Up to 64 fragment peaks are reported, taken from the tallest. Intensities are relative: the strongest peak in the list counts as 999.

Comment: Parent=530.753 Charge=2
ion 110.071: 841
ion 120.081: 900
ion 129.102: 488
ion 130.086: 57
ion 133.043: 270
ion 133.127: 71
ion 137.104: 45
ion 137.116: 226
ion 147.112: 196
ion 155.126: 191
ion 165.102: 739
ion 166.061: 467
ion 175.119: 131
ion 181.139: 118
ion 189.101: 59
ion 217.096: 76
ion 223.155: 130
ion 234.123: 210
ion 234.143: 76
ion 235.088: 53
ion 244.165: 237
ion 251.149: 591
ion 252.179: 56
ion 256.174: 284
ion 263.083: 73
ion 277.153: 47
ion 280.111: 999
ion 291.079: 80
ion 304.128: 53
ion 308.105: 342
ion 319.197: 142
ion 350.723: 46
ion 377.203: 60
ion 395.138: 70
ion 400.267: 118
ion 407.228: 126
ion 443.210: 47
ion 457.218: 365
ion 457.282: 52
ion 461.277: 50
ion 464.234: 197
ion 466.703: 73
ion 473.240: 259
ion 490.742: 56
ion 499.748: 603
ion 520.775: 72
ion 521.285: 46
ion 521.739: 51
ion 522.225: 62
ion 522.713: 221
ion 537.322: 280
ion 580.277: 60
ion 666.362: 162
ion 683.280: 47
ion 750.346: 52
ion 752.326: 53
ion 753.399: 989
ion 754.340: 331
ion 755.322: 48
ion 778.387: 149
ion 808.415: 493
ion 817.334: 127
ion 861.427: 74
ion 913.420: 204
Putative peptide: FC(cam)SEHRPK
Confidence: 0.99
PTMs: carbamidomethylation on C2
Molecular formula: C45H69N15O13S
Matched intensity: 49%
Bonds covered: 7 of 7
Protein's organism: Homo sapiens
Precursor neutral mass: 1059.491 Da
Stretches of unproven order: none
Marked peaks: immonium H at 110.071; immonium F at 120.081; y1-H2O at 129.102; y1-NH3 at 130.086; immonium C(cam) at 133.043; y1 at 147.112; y2 at 244.165; a2 at 280.111; b2 at 308.105; y6++ at 377.203; b3 at 395.138; y3 at 400.267; y7++ at 457.218; p-H2O++ at 521.739; y4 at 537.322; y5 at 666.362; y6 at 753.399; b6 at 817.334; y7 at 913.420

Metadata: The biological source of the sample is Homo sapiens. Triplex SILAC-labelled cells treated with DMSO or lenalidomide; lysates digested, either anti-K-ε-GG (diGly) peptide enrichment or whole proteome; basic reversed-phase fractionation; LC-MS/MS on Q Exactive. Sample details: extract: whole proteome; method: triplex SILAC (light/medium/heavy), basic reversed-phase fractionation, Q Exactive; silac mix: light lenalidomide 1 uM, medium lenalidomide 10 uM, heavy DMSO; fraction: 12. The fragmentation method was HCD.